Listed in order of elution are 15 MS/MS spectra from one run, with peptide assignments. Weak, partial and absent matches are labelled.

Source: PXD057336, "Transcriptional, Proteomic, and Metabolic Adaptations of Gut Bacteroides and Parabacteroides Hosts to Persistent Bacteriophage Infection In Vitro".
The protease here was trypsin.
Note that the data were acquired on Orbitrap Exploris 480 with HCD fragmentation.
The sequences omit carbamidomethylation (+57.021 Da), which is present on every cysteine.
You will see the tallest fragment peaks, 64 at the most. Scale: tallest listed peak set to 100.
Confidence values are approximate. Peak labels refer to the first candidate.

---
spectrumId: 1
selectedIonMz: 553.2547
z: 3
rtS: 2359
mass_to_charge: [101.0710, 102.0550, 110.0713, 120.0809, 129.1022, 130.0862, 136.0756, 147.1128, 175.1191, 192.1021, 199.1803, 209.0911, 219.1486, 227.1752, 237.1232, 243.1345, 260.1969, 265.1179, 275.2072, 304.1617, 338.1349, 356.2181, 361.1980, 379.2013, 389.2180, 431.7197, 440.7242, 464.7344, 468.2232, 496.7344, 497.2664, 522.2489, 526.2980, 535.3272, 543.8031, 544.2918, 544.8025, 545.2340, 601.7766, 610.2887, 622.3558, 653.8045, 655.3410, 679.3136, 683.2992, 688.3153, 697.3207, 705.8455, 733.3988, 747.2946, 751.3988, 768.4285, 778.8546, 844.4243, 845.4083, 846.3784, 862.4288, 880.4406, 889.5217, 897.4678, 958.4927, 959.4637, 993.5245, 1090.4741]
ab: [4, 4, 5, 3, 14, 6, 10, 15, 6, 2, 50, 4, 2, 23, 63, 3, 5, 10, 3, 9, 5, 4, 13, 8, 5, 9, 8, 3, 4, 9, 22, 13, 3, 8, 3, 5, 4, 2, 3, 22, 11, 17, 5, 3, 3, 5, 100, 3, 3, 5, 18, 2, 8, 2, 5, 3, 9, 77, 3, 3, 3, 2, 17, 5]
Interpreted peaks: E immonium = 102.06; Y immonium = 136.08; y(1) = 175.12; a(2) = 237.12; b(2) = 265.12; y(2) = 304.16; internal-YSS = 338.13; y(6)++ = 379.20; y(10)-NH3++ = 601.78; y(10)++ = 610.29; y(11)++ = 653.80; y(12)-H2O++ = 688.32; y(12)++ = 697.32; y(13)++ = 778.85
Potential peptides:
1. TYSSPYSDRAPEER (confident, 99%)
Probable second peptide in the scan: LLEESPYKK/2 at m/z 553.81, with y(1) = 147.11; b(2) = 227.18; y(2) = 275.21; b(3) = 356.22; y(4) = 535.33; y(5) = 622.36; y(6) = 751.40; y(7) = 880.44; y(8) = 993.52

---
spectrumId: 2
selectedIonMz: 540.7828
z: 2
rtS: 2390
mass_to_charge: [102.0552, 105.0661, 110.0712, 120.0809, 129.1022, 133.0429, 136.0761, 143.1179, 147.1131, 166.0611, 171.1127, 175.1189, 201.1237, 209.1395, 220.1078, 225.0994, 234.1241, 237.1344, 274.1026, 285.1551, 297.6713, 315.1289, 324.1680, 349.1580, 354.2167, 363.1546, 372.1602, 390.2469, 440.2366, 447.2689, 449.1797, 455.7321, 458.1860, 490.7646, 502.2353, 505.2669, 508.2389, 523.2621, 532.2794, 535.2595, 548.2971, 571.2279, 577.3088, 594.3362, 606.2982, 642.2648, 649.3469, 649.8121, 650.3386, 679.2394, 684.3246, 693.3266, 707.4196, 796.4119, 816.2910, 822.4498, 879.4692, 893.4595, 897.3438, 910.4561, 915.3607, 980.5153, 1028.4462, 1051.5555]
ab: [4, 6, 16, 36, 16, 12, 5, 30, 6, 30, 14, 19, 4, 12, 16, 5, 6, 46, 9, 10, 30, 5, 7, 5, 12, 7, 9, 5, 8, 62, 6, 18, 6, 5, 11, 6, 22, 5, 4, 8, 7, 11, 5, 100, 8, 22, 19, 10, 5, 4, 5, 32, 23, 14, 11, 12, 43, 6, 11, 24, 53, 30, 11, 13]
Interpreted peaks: F immonium = 120.08; y(1)-H2O = 129.10; a(2) = 143.12; y(1) = 147.11; b(2) = 171.11; b(3) = 285.16; y(7)++ = 455.73; y(8)++ = 505.27; y(4) = 548.30; y(5) = 649.35; y(6) = 796.41; y(7) = 910.46
Potential peptides:
1. AVNFTMNRK (confident, 99%)
Probable second peptide in the scan: VHSSCATGDIFGSKR/3 at m/z 541.26, with y(1) = 175.12; b(2) = 237.13; b(3) = 324.17; y(3) = 390.25; y(4) = 447.27; b(5) = 571.23; y(5) = 594.34; b(6) = 642.26; y(6) = 707.42; y(7) = 822.45; y(8) = 879.47; b(9) = 915.36; y(9) = 980.52; b(10) = 1028.45; y(10) = 1051.56

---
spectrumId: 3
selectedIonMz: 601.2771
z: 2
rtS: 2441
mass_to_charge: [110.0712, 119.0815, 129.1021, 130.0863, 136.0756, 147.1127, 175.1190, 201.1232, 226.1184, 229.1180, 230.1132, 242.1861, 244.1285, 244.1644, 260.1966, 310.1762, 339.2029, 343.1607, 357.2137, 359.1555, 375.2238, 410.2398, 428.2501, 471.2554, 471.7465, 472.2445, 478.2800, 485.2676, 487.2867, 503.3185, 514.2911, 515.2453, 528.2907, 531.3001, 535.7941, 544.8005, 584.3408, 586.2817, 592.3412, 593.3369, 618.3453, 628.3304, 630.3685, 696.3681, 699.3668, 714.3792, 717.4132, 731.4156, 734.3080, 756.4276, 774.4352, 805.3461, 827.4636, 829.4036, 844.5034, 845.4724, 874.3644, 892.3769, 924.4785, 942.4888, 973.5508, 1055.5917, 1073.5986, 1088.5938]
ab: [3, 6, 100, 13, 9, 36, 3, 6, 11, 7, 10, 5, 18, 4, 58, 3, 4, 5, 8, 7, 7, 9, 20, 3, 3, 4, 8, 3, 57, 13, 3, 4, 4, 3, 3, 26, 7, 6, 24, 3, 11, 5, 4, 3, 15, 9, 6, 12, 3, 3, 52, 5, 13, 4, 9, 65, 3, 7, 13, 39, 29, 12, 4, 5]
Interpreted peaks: y(1)-H2O = 129.10; y(1)-NH3 = 130.09; Y immonium = 136.08; y(1) = 147.11; y(2) = 310.18; b(6) = 734.31; b(7) = 805.35; b(8)-H2O = 874.36; b(8) = 892.38
Potential peptides:
1. RDDEAFASYK (probable, 90%)

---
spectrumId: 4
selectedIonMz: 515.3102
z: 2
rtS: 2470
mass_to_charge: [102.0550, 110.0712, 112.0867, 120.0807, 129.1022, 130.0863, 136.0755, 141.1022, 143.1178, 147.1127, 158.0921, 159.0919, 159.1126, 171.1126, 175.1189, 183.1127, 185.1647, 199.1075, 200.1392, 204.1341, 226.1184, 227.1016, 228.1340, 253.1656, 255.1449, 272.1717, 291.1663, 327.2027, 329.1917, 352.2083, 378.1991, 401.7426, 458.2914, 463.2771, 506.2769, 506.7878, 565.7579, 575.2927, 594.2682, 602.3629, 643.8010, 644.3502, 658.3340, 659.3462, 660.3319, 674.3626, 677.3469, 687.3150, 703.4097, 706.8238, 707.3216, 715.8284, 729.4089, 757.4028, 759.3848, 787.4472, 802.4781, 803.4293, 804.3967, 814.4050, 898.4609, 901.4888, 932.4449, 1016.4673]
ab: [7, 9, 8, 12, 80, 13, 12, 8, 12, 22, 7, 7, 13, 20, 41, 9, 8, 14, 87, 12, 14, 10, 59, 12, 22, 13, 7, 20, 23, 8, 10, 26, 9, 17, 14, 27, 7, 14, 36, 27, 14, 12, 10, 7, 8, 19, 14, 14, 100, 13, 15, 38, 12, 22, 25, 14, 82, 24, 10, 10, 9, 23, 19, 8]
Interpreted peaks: E immonium = 102.06; R-NH3 immonium = 112.09; y(1)-NH3 = 158.09; y(1) = 175.12; a(2) = 200.14; b(2) = 228.13; b(3) = 327.20; y(6)++ = 352.21; y(7)++ = 401.74; precursor-NH3++ = 506.79; y(5) = 602.36; y(6) = 703.41; y(7) = 802.48
Potential peptides:
1. NLVTGKLER (probable, 90%)
Probable second peptide in the scan: IRDCIVPR/2 at m/z 514.79, with y(2) = 272.17; y(5) = 644.35; b(5) = 658.33; b(6) = 757.40; y(6) = 759.38

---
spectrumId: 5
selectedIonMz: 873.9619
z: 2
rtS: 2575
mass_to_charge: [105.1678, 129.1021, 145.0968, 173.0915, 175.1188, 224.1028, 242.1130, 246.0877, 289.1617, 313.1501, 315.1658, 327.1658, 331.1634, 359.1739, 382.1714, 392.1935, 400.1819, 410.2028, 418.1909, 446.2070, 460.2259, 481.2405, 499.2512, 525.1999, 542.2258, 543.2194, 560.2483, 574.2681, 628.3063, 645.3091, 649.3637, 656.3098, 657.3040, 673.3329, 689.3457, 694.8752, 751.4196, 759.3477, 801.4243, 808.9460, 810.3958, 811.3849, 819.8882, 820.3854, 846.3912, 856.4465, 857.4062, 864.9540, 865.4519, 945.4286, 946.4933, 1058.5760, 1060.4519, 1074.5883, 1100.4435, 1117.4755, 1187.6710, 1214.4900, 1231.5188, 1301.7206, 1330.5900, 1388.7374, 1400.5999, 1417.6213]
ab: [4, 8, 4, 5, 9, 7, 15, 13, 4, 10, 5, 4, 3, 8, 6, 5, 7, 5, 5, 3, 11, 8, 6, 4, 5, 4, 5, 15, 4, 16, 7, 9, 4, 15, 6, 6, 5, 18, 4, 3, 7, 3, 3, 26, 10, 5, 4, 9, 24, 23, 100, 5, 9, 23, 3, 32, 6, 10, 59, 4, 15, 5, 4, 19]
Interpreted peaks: y(1) = 175.12; b(2) = 246.09; internal-NLS = 315.17; b(3) = 359.17; b(4) = 446.21; b(5)-NH3 = 543.22; b(5) = 560.25; y(6) = 649.36; b(6)-NH3 = 656.31; b(6) = 673.33; y(13)++ = 694.88; y(14)++ = 751.42; b(7) = 801.42; precursor-H2O++ = 864.95; precursor-NH3++ = 865.45; y(9) = 946.49; y(10) = 1074.59; y(11) = 1187.67; y(12) = 1301.72; y(13) = 1388.74
Potential peptides:
1. MNLSNLKPAEGSTKTR (confident, 99%)
Probable second peptide in the scan: ATSASVNGDWNANGNNR/2 at m/z 874.39, with b(2) = 173.09; y(2) = 289.16; b(4) = 331.16; b(5) = 418.19; y(4) = 460.23; y(5) = 574.27; y(6) = 645.31; y(7) = 759.35; y(8) = 945.43; y(9) = 1060.45; y(10) = 1117.48; y(11) = 1231.52; y(12) = 1330.59; y(13) = 1417.62

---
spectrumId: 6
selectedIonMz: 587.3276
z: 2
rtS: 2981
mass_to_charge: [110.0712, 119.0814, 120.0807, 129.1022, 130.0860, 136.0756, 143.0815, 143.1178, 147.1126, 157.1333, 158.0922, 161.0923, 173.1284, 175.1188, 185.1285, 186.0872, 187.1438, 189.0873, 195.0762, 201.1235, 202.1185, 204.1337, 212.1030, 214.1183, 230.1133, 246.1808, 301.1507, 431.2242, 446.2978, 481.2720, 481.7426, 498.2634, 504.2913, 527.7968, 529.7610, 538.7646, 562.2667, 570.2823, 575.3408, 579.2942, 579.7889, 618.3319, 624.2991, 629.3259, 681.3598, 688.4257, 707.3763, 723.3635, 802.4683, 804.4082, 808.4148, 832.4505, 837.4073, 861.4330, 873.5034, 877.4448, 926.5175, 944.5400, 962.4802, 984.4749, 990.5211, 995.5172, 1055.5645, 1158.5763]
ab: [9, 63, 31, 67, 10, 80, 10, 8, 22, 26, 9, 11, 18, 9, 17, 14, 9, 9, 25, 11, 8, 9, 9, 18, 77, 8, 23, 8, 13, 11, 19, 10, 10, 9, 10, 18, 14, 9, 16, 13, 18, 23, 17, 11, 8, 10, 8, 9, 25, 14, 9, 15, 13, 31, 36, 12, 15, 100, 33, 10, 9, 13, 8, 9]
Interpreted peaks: y(1)-H2O = 129.10; y(1)-NH3 = 130.09; y(1) = 147.11; a(2) = 202.12; b(2)-H2O = 212.10; b(2) = 230.11; y(2) = 246.18; b(3) = 301.15; y(4) = 446.30; y(10)-H2O++ = 527.80; y(5) = 575.34; y(6) = 688.43; y(7) = 802.47; y(8) = 873.50; y(9) = 944.54; y(10)-NH3 = 1055.56
Potential peptides:
1. TQAANIETVVK (confident, 99%)
Probable second peptide in the scan: STFNVYEANK/2 at m/z 586.78, with b(2) = 189.09; y(5) = 624.30; y(6) = 723.36; y(7) = 837.41; y(8) = 984.47

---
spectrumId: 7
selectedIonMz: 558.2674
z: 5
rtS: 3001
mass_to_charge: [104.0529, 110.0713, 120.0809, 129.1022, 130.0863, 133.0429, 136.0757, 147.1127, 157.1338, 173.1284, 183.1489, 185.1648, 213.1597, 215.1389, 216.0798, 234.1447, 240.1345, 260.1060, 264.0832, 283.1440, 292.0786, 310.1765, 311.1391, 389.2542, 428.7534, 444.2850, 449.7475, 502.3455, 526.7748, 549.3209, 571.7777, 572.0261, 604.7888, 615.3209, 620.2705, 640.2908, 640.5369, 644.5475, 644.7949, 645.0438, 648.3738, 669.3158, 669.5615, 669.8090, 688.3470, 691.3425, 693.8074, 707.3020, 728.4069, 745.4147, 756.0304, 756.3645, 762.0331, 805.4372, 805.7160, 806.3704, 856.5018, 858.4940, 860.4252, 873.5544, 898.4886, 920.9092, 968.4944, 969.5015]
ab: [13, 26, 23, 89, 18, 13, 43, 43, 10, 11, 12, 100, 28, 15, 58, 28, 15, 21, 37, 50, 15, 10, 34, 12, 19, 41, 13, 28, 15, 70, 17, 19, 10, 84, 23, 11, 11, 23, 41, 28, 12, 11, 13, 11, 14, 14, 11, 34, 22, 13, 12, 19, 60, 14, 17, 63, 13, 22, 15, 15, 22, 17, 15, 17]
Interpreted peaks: M immonium = 104.05; H immonium = 110.07; y(1)-H2O = 129.10; y(1)-NH3 = 130.09; C(cam) immonium = 133.04; y(1) = 147.11; a(2) = 185.16; b(2) = 213.16; y(2) = 234.14; y(4) = 444.29; y(8)++ = 449.75; y(6) = 688.35; y(18)+++ = 691.34; y(20)+++ = 762.03; y(21)+++ = 805.72; y(15)++ = 860.43; y(8) = 898.49
Potential peptides:
1. IVCMPDHNTPTHDQDKPIEDPISK (probable, 90%)

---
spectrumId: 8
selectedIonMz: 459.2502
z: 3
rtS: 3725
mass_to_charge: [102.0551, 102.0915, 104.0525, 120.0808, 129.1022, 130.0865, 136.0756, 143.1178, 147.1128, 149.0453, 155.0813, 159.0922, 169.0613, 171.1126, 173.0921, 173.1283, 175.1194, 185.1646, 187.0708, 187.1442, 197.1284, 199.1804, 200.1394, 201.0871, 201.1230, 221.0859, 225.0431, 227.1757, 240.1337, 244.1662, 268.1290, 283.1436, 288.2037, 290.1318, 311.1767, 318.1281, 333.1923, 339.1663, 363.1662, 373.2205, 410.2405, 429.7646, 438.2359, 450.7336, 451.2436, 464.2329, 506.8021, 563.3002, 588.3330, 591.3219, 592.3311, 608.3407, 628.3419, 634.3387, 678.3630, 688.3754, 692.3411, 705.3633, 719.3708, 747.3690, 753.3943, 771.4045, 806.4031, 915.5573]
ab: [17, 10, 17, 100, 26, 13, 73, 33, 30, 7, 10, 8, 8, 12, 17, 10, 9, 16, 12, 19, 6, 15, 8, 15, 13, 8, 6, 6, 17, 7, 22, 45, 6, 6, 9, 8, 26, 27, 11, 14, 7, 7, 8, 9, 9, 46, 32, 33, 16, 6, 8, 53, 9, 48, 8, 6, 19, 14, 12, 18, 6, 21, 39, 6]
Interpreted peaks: E immonium = 102.06; F immonium = 120.08; Y immonium = 136.08; a(2) = 173.09; y(1) = 175.12; b(2) = 201.09; y(3) = 373.22; y(7)++ = 429.76; y(9)++ = 506.80; y(10)++ = 588.33; precursor++ = 688.38
Potential peptides:
1. AEYPGPFKIPTR (confident, 99%)

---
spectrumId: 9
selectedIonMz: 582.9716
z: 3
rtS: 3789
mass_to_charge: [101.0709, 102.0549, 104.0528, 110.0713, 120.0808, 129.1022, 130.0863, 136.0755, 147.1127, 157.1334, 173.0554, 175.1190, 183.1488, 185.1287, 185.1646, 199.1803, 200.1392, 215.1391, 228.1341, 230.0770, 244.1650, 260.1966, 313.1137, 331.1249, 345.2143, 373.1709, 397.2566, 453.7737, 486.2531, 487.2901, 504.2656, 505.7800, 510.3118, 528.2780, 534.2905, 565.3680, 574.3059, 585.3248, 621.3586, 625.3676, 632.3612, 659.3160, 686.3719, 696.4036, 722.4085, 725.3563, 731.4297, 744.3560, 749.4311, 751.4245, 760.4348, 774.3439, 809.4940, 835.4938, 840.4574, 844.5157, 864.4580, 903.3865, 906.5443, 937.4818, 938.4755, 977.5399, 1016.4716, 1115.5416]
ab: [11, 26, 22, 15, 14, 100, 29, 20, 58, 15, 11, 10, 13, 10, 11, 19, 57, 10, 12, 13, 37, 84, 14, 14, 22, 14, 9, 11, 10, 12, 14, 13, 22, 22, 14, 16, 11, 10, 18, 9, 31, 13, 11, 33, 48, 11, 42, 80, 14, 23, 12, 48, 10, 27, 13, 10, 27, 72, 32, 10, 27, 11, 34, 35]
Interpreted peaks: E immonium = 102.05; M immonium = 104.05; y(1)-H2O = 129.10; y(1)-NH3 = 130.09; y(1) = 147.11; y(2) = 260.20; internal-KED = 373.17; y(4)-H2O = 486.25; y(4) = 504.27; b(4) = 528.28; y(5) = 632.36; b(5) = 659.32; y(6) = 731.43; b(12)++ = 744.36; b(6) = 774.34; y(7) = 844.52; b(7) = 903.39; b(8) = 1016.47; b(9) = 1115.54
Potential peptides:
1. RLEEMDEIVKEDLK (confident, 99%)
Probable second peptide in the scan: NIQQDKLPIALDHLK/3 at m/z 582.67, with b(2) = 228.13; y(3) = 397.26; y(5) = 625.37; y(6) = 696.40; b(7) = 840.46; y(8) = 906.54

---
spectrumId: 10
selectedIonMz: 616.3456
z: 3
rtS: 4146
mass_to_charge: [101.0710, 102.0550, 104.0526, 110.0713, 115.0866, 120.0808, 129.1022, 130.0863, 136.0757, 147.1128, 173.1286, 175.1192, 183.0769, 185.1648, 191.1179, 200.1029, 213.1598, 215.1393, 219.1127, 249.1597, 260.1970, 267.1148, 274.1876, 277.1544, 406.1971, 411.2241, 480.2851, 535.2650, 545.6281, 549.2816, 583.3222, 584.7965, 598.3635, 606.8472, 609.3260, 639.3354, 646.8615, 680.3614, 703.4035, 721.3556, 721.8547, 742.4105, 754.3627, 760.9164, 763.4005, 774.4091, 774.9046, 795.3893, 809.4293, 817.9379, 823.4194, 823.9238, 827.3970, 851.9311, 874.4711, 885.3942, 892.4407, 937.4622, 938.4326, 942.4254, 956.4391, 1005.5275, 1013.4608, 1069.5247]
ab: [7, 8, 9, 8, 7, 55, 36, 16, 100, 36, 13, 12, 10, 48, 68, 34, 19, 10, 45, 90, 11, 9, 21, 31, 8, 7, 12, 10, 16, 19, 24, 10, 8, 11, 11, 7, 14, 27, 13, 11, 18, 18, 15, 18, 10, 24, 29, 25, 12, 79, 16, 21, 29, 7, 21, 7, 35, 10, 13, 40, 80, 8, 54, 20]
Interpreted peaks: M immonium = 104.05; F immonium = 120.08; y(1)-H2O = 129.10; y(1)-NH3 = 130.09; y(1) = 147.11; a(2) = 185.16; b(2) = 213.16; y(15)+++ = 545.63; y(16)+++ = 583.32; y(12)++ = 646.86; y(13)++ = 703.40; y(14)++ = 760.92; y(15)-NH3++ = 809.43; y(15)++ = 817.94
Potential peptides:
1. VLNDIKRPFTAIMGGSK (probable, 90%)
Probable second peptide in the scan: YLEM[Oxidation]AEGYIK/2 at m/z 616.80, with y(2) = 260.20; b(2) = 277.15; b(3) = 406.20; y(4) = 480.29; y(5) = 609.33; y(6) = 680.36; y(7) = 827.40; y(8) = 956.44; y(9) = 1069.52

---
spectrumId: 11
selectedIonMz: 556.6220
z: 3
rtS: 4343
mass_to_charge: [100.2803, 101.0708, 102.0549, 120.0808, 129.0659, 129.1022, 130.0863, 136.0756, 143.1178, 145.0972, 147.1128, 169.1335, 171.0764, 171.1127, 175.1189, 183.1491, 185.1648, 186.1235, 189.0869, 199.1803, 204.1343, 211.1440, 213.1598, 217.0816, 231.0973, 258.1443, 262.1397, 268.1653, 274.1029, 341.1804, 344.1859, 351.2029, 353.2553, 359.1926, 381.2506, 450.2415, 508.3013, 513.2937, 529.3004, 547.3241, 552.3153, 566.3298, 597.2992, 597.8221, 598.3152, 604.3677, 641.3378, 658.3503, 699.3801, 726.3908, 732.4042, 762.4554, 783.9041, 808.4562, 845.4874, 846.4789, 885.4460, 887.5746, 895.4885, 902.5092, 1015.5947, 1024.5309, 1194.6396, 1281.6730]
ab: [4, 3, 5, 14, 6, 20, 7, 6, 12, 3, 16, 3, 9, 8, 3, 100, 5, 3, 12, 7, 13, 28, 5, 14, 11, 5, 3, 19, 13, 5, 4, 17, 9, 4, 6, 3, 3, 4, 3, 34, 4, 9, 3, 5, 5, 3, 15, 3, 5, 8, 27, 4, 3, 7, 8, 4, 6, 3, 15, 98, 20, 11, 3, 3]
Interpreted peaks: E immonium = 102.05; F immonium = 120.08; y(1)-H2O = 129.10; y(1)-NH3 = 130.09; y(1) = 147.11; a(2) = 189.09; b(2) = 217.08; internal-GLS = 258.14; y(2) = 262.14; b(3) = 274.10; y(11)++ = 597.82; y(5) = 604.37; y(12)++ = 641.34; y(14)++ = 726.39; y(15)++ = 783.90; y(7) = 808.46; y(8) = 895.49; y(9) = 1024.53; y(11) = 1194.64; y(12) = 1281.67
Potential peptides:
1. TDGLSGLESGFTKLDK (confident, 99%)

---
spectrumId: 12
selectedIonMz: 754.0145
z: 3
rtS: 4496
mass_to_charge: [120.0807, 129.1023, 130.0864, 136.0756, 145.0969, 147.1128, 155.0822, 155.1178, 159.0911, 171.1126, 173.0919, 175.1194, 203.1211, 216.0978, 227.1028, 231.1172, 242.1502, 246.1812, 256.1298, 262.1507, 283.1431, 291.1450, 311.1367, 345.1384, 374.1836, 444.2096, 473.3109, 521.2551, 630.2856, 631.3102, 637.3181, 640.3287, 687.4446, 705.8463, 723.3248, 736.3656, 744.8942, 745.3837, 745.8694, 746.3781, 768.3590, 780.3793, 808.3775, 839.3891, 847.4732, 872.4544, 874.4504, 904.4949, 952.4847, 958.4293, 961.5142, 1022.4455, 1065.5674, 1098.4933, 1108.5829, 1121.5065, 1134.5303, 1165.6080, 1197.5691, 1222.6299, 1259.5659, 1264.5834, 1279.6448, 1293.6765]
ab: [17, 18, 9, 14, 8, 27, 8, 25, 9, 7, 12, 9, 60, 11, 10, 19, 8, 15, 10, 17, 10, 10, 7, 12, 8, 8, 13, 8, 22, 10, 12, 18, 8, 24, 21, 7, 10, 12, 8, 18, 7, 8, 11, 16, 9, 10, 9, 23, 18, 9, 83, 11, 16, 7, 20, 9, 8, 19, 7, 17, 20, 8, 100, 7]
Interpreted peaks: F immonium = 120.08; a(2) = 145.10; b(2)-H2O = 155.08; W immonium = 159.09; b(2) = 173.09; y(1) = 175.12; b(3)-H2O = 256.13; y(2) = 262.15; y(11)++ = 630.29; y(12)++ = 723.32; y(14)++ = 808.38; y(17)++ = 958.43; y(11) = 1259.57
Potential peptides:
1. ATTANDAGIWPDSHEGFLDSR (probable, 90%)

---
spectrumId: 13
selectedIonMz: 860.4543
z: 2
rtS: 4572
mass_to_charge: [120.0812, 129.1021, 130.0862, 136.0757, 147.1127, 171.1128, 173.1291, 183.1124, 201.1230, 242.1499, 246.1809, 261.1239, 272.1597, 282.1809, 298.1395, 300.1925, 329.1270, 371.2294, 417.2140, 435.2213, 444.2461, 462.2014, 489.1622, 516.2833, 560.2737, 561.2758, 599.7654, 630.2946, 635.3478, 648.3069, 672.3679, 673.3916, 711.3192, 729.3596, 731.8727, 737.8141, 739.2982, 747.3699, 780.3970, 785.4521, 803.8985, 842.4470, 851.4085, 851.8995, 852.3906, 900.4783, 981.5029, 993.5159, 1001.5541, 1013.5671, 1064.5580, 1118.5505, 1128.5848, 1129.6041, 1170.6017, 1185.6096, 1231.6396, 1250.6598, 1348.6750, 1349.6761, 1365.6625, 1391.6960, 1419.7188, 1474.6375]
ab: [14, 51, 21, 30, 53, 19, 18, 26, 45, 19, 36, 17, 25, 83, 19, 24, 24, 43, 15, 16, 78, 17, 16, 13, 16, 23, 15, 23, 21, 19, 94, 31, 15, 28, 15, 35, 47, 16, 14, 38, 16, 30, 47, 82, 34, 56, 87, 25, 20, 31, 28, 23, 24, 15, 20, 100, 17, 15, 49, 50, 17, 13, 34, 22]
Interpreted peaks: y(1)-H2O = 129.10; y(1)-NH3 = 130.09; Y immonium = 136.08; y(1) = 147.11; b(2) = 171.11; b(3) = 242.15; y(5) = 635.35; y(14)++ = 803.90; y(8) = 993.52; y(9) = 1064.56; y(10) = 1250.66; y(11) = 1365.66
Potential peptides:
1. IGALDWATEKPLYDK (likely, 65%)
2. IGALDWATEKPIYDK (unlikely, 20%)
Probable second peptide in the scan: VTVAYGDIDLPANATAK/2 at m/z 859.95, with b(2) = 201.12; b(3) = 300.19; b(4) = 371.23; y(7) = 672.37; y(8) = 785.45; y(9) = 900.48; y(10) = 1013.57; y(11) = 1128.58; y(12) = 1185.61; y(13) = 1348.68; y(14) = 1419.72

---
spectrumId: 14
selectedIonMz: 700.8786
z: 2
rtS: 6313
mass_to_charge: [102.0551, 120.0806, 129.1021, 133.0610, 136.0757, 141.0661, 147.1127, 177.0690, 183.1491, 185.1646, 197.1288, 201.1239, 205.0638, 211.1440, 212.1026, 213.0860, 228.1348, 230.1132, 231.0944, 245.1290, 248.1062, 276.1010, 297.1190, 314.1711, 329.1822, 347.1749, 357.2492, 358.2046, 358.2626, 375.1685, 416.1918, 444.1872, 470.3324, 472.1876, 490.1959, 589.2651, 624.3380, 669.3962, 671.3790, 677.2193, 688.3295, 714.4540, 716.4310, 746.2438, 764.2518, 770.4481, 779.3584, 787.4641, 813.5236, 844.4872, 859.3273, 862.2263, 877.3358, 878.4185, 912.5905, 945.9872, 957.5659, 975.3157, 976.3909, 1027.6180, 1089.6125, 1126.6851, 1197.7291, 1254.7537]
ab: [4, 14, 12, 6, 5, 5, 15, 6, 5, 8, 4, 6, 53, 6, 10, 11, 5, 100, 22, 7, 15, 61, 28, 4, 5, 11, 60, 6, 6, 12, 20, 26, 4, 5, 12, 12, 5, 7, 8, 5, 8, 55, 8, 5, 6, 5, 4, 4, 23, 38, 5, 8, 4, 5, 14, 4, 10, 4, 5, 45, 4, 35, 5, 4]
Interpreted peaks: F immonium = 120.08; y(1)-H2O = 129.10; y(1) = 147.11; b(3) = 297.12; a(4) = 416.19; b(4) = 444.19; y(7) = 716.43; y(8) = 787.46; y(9) = 844.49; y(10) = 957.57
Potential peptides:
1. [Gln->pyro-Glu]-QANFIGAGINAITK (probable, 90%)
Probable second peptide in the scan: M[Oxidation]GAVDVVPFIPIK/2 at m/z 701.39, with b(2) = 205.06; b(3) = 276.10; y(3) = 357.25; b(4) = 375.17; y(4) = 470.33; b(5) = 490.20; b(6) = 589.27; b(7) = 688.33; y(6) = 714.45; y(7) = 813.52; y(8) = 912.59; y(9) = 1027.62; y(10) = 1126.69; y(11) = 1197.73

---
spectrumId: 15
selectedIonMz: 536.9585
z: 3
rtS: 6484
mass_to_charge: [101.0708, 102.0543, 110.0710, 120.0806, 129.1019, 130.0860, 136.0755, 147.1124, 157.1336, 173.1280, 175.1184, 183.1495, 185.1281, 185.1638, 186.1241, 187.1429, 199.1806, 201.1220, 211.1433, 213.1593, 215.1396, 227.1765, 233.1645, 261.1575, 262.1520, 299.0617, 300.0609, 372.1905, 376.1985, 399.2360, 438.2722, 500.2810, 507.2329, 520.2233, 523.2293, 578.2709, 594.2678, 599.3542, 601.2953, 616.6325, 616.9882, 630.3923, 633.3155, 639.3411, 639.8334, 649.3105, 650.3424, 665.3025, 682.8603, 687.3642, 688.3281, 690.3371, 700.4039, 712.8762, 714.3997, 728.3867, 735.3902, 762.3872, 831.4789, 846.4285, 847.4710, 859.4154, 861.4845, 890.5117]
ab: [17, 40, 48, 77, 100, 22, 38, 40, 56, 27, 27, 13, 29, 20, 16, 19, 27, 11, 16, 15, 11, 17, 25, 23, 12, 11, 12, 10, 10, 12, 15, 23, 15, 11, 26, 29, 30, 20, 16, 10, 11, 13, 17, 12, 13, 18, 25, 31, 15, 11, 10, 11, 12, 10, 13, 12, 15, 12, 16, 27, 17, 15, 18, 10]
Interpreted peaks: F immonium = 120.08; y(1) = 175.12; y(2) = 262.15; y(5) = 507.23; y(6) = 578.27; y(7) = 649.31; y(8) = 762.39; b(7) = 847.47
Potential peptides:
1. M[Oxidation]KPTLFLLAAGMGSR (likely, 75%)
2. MKPTLFLLAAGM[Oxidation]GSR (unlikely, 10%)